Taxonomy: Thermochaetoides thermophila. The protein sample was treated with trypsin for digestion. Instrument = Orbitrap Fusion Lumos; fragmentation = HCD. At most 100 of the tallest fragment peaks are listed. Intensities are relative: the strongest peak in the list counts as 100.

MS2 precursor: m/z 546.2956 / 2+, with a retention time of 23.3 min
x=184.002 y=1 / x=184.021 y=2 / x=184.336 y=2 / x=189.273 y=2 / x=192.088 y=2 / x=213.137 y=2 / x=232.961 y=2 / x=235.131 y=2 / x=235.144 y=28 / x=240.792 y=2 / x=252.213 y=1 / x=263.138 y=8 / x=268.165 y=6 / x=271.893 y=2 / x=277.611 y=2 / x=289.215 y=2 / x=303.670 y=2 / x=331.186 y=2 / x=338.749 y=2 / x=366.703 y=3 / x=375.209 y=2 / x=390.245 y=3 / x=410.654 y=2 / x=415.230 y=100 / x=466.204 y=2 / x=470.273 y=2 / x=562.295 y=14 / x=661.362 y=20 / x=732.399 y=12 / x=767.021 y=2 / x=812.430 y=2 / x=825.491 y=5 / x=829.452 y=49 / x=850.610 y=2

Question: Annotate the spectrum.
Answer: y3 = 390.25, y5 = 562.30, y6 = 661.36, y6 2+ = 331.19, y7 = 732.40, y7 2+ = 366.70, y8 = 829.45, y8 2+ = 415.23, b2 = 263.14, y8-NH3 = 812.43, a2 = 235.14, internal VPA = 268.17

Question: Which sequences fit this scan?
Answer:
1) YVPAVGDSKR (0.99)

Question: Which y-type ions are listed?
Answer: y3, y5, y6, y7 and y8.